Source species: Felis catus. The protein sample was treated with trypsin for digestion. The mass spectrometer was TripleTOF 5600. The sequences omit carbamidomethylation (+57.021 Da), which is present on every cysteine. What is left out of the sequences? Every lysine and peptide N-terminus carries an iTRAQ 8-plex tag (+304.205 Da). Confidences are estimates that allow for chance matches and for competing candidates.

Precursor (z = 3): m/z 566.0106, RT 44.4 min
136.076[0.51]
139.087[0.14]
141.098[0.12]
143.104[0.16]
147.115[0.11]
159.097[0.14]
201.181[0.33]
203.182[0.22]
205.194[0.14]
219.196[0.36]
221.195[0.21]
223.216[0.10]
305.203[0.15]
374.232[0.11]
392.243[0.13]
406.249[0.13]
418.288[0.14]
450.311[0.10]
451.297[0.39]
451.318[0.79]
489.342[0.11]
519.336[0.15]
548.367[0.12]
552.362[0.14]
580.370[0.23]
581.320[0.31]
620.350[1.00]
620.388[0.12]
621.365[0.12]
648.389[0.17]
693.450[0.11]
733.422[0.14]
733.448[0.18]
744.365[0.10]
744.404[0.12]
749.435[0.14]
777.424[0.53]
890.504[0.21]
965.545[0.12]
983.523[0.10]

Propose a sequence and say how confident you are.
TLEEILLEK
Assignment confidence: confident

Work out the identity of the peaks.
451.318 y(1)
580.370 y(2)
693.450 y(3)
519.336 b(2)
648.389 b(3)
777.424 b(4)
890.504 b(5)
451.297 y(5)-H2O++
620.388 a(3)
749.435 a(4)

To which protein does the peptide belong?
C3H1-type domain-containing protein (ZC3H11A, A0ABI7YTN2), residues 360 to 368.

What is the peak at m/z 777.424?
The peak at m/z 777.424 is assigned to b(4), which represents the first 4 residues (TLEE), charge 1+.

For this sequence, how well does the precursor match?
Error in ppm: -10.6 (calculated m/z 566.0166).

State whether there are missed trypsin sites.
Missed sites: 0.